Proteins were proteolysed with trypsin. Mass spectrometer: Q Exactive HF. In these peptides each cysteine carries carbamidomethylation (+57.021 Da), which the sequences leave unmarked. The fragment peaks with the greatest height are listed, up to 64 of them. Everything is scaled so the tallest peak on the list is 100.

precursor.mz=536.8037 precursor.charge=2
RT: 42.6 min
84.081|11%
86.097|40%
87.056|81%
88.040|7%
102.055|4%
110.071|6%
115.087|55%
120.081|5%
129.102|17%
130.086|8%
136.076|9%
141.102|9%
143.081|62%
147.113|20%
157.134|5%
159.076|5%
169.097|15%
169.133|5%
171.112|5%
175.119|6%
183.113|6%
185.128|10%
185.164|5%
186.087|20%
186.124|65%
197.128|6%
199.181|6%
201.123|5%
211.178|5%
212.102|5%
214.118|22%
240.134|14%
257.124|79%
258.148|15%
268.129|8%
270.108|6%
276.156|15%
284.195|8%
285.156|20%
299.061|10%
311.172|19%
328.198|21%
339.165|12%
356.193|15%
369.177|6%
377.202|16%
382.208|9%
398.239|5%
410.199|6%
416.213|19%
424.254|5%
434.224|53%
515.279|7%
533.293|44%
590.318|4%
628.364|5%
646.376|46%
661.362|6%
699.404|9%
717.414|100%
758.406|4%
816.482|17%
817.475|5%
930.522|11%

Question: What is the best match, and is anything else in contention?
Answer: AANVALVGTEK - very high

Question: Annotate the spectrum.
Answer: 84.08 -> immonium K-NH3 | 86.10 -> immonium L/I | 87.06 -> immonium N | 102.06 -> immonium E | 115.09 -> a2 | 129.10 -> y1-H2O | 130.09 -> y1-NH3 | 143.08 -> b2 | 147.11 -> y1 | 157.13 -> internal AL-CO | 159.08 -> internal GT | 171.11 -> internal VA | 185.13 -> internal AL | 186.09 -> internal AN | 186.12 -> internal NV-CO | 214.12 -> internal NV | 257.12 -> b3 | 258.15 -> y2-H2O | 276.16 -> y2 | 284.20 -> internal VAL | 285.16 -> internal ANV | 328.20 -> a4 | 339.17 -> b4-NH3 | 356.19 -> b4 | 377.20 -> y3 | 398.24 -> internal NVAL | 410.20 -> b5-NH3 | 416.21 -> y4-H2O | 434.22 -> y4 | 515.28 -> y5-H2O | 533.29 -> y5 | 628.36 -> y6-H2O | 646.38 -> y6 | 699.40 -> y7-H2O | 717.41 -> y7 | 816.48 -> y8 | 817.48 -> y8 iso1 | 930.52 -> y9

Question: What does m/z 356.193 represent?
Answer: Ion: b4. m/z: 356.193. Corresponds to the first 4 residues (AANV), charge 1+.

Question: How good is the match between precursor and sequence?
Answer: The error is +0.4 ppm relative to the theoretical m/z of 536.8035.

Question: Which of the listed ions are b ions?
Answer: b2, b3 and b4.

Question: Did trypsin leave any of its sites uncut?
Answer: No.